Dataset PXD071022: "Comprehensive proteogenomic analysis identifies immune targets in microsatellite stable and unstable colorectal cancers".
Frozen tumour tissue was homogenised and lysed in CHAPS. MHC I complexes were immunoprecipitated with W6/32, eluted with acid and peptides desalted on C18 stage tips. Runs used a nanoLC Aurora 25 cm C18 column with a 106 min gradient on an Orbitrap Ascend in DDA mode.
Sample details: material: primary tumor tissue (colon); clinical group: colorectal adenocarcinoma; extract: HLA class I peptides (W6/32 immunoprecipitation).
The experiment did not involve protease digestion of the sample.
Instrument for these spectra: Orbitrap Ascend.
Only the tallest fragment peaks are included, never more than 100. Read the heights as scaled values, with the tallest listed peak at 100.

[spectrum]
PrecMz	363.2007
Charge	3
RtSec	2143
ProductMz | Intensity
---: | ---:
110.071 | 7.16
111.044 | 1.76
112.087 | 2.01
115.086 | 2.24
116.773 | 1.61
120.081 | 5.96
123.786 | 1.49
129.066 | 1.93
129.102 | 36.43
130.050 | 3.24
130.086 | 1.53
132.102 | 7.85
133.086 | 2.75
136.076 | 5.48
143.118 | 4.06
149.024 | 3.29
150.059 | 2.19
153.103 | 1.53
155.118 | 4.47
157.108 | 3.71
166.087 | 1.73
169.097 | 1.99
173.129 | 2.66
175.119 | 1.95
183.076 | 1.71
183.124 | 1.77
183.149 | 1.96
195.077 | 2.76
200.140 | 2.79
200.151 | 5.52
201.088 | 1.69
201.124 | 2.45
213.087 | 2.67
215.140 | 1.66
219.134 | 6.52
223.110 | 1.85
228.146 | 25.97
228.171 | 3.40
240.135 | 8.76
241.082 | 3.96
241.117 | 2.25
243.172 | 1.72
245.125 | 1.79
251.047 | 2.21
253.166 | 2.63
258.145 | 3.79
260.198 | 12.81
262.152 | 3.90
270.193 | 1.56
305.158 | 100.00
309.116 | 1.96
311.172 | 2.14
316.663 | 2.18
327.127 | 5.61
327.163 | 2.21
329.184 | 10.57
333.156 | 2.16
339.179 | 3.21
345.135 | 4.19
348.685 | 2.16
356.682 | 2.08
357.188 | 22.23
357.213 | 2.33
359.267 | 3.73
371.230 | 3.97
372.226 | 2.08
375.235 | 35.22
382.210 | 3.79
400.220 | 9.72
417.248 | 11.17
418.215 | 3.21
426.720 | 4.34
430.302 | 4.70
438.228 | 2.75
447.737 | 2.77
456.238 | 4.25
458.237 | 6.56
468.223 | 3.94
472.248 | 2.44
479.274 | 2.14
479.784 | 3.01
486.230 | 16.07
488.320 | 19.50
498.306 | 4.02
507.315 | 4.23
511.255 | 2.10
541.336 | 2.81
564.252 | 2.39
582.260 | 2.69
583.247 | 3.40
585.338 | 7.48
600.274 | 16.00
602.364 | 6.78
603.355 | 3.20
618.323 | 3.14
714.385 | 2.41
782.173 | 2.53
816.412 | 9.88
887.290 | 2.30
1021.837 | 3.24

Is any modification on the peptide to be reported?
No.

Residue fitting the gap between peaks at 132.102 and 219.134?
A residue mass of 87.032, that of serine (S), matches the observed gap of 87.032.

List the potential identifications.
RAEENIRSL
Reliability: high, 99%
Other contenders: none in contention

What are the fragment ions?
R-NH3 immonium at 112.09 | y1 at 132.10 | a2 at 200.15 | y2-H2O at 201.12 | y2 at 219.13 | b2 at 228.15 | b3-H2O at 339.18 | b3 at 357.19 | y3 at 375.24 | b7-NH3++ at 426.72 | a4 at 458.24 | b4-H2O at 468.22 | b4 at 486.23 | y4 at 488.32 | b5-H2O at 582.26 | b5-NH3 at 583.25 | y5-NH3 at 585.34 | b5 at 600.27 | y5 at 602.36 | y6-NH3 at 714.39
Likely also present: KEAAQEAVKL (3+, m/z 362.88): b2 at 258.15 | y2 at 260.20 | b3 at 329.18 | y3 at 359.27 | b4 at 400.22 | y4 at 430.30